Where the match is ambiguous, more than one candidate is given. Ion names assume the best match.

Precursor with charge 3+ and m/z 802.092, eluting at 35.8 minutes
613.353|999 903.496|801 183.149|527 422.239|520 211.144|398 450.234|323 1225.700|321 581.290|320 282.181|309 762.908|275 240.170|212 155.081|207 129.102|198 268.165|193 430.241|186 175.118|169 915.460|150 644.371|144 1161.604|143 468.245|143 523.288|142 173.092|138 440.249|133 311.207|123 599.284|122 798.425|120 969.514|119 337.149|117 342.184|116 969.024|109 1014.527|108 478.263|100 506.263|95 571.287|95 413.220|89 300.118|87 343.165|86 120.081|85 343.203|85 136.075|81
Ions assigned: 175.12 = y1 +R, 1225.70 = y11, 613.35 = y11 2+, 762.91 = y14 2+ +PSD, 798.43 = y15 2+ +A, 903.50 = y17 2+ +PL, 969.02 = y18 2+ +M, 468.25 = b5, 599.28 = b6 +M, 337.15 = b4-H2O, 450.23 = b5-H2O, 173.09 = a2, 440.25 = a5, 571.29 = a6, 155.08 = int GP, 183.15 = int PI-CO, 211.14 = int PI, 268.17 = int GPI, 282.18 = int PLA, 300.12 = int PSD, 342.18 = int PIM, 413.22 = int MPLA, 581.29 = int PLAPSD
Proposed peptide: EAGPIMPLAPSDPSTTVQIRPAR - good
Elemental formula: C104H174N30O33S; Calculated monoisotopic mass: 2403.2580 Da; Share of listed intensity explained: 70%; Bond coverage: 6 of 22; From protein: Uncharacterized protein (PCOR1329_LOCUS15451, A0ABN9QYN7)

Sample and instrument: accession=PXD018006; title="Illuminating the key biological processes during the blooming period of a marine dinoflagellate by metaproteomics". The biological source of the sample is Prorocentrum donghaiense. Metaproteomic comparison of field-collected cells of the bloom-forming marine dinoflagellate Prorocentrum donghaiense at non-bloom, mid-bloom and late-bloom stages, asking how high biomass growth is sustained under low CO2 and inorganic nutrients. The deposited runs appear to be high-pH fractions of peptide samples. Sample conditions: material: cells (field phytoplankton); setting: coastal sea, dinoflagellate bloom area; extract: tryptic peptides, high-pH reversed-phase fraction. Digest: trypsin. Note that the data were acquired on Q Exactive HF with HCD fragmentation.